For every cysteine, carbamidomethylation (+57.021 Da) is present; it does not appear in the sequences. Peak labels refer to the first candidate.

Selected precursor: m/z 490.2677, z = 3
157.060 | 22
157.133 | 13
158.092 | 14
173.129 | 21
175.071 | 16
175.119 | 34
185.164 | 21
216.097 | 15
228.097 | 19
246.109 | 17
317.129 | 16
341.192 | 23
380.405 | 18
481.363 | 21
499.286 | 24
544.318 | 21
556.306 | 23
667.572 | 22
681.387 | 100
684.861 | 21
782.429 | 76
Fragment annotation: 175.12 [y1 +R], 544.32 [y5], 681.39 [y6 +H], 341.19 [y6²⁺], 782.43 [y7 +T], 175.07 [b2 +SS], 246.11 [b3 +A], 158.09 [y1-NH3], 157.06 [b2-H2O], 228.10 [b3-H2O], 216.10 [int. NT]
Call: SSALNTLTHANLAR
Posterior probability: 90%
Modifications: none
Formula: C61H105N21O21
Calculated mass: 1467.7794 Da
Intensity explained: 64%
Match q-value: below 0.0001
From protein: Probable GTP-binding protein EngB (engB, Q9HT81)
Taxon: Pseudomonas aeruginosa

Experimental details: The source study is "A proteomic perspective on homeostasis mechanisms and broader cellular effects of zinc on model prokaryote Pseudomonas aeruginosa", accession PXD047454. The material is from Pseudomonas aeruginosa PAO1. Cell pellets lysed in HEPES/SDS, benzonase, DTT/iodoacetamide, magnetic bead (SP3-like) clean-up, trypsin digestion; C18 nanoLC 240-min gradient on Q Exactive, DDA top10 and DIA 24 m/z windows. Recorded for this sample: material: cells; medium: M9 minimal medium; time: 16 h (mid-log phase). The proteins were cleaved with trypsin. Mass spectrometer used: Q Exactive.